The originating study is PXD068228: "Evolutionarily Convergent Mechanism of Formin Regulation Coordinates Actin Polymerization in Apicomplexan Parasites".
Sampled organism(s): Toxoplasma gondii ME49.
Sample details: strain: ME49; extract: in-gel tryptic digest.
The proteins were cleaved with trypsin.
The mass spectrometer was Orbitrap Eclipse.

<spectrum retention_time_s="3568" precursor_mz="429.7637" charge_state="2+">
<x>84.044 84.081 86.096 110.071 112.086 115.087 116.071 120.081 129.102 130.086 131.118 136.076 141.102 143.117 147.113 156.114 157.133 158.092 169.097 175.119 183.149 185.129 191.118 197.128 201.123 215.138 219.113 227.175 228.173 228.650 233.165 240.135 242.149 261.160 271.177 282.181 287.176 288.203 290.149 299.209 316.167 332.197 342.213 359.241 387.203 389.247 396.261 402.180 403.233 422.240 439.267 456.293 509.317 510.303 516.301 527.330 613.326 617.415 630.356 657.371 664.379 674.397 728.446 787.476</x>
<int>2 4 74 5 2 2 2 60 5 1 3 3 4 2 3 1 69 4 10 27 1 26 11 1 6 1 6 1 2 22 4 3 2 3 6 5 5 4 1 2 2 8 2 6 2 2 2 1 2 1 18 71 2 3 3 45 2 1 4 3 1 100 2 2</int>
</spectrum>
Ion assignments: 175.12 -> y1 +R | 288.20 -> y2 +L | 359.24 -> y3 +A | 456.29 -> y4 +P | 228.65 -> y4^2+ | 527.33 -> y5 +A | 674.40 -> y6 +F | 787.48 -> y7 +L | 185.13 -> b2 +AL | 332.20 -> b3 +F | 403.23 -> b4 +A | 158.09 -> y1-NH3 | 271.18 -> y2-NH3 | 342.21 -> y3-NH3 | 439.27 -> y4-NH3 | 510.30 -> y5-NH3 | 657.37 -> y6-NH3 | 157.13 -> a2 | 141.10 -> int AP-CO | 169.10 -> int AP | 191.12 -> int FA-CO | 219.11 -> int FA | 233.17 -> int LF-CO | 240.14 -> int APA | 261.16 -> int LF | 282.18 -> int PAL | 316.17 -> int FAP | 387.20 -> int FAPA | 86.10 -> immonium L/I | 112.09 -> immonium R-NH3 | 120.08 -> immonium F
Likeliest peptide: ALFAPALR
ID confidence: high
PTMs: none
Calculated mass: 857.5123 Da
Error: +0.6 ppm
Matched intensity: 88%
Backbone bonds with an ion: 7 of 7
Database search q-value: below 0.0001
Precursor neutral mass: 857.513 Da
Stretches of unproven order: none